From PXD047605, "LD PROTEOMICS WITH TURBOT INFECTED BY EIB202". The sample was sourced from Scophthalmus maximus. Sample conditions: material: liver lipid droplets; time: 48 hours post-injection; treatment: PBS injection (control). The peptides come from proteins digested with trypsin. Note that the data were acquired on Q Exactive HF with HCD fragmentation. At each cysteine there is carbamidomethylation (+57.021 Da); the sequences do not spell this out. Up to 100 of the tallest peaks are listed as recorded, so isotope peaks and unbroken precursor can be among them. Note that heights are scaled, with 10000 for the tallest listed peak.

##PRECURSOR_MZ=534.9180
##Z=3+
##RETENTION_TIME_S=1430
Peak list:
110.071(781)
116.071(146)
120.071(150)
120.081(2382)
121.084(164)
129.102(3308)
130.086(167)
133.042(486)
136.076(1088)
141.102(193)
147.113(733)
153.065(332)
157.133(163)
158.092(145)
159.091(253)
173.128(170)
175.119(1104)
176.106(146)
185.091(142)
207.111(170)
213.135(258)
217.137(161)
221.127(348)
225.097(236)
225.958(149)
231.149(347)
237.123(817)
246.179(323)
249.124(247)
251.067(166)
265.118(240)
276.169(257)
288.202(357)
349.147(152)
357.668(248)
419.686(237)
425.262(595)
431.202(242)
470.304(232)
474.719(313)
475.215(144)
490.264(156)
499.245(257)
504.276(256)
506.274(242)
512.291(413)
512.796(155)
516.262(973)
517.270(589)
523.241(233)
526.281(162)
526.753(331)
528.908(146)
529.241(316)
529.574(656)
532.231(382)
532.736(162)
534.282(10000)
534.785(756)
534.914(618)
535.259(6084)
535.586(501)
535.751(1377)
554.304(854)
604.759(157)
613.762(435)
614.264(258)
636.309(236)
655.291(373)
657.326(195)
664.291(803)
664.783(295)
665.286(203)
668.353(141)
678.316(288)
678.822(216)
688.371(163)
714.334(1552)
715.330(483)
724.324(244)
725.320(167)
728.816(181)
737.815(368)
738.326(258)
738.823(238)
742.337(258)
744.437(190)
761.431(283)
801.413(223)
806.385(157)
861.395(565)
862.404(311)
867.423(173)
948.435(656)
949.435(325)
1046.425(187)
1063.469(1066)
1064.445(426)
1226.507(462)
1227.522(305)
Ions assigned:
110.071,imm H
120.081,imm F
121.084,imm F isotope
133.042,imm C(cam)
136.076,imm Y
158.092,y_1-NH3
175.119,y_1
213.135,y_3++
221.127,internal FT-CO
237.123,internal TY-CO
249.124,internal FT
265.118,internal TY
276.169,b_2
288.202,y_2
357.668,y_5++
425.262,y_3
431.202,y_6++
474.719,y_7++
528.908,parent-H2O+++
529.241,parent-NH3+++
532.231,y_8++
532.736,y_8++ isotope
534.914,parent+++
554.304,y_4
604.759,y_9-H2O++
613.762,y_9++
614.264,y_9++ isotope
655.291,y_10-H2O++
664.291,y_10++
714.334,y_5
724.324,b_6-H2O
728.816,y_11-H2O++
737.815,y_11++
742.337,b_6
861.395,y_6
862.404,y_6 isotope
948.435,y_7
949.435,y_7 isotope
1046.425,y_8-NH3
1063.469,y_8
1226.507,y_9
Possible sequences:
  KFTYDSFCEHLR, very strong, 99%
PTMs: only the fixed ones
Formula: C72H103N19O21S
Calculated monoisotopic mass: 1601.7297 Da
Bonds covered: 11 of 11
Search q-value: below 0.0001
Measured neutral mass: 1601.732 Da
Order not shown by the fragments: none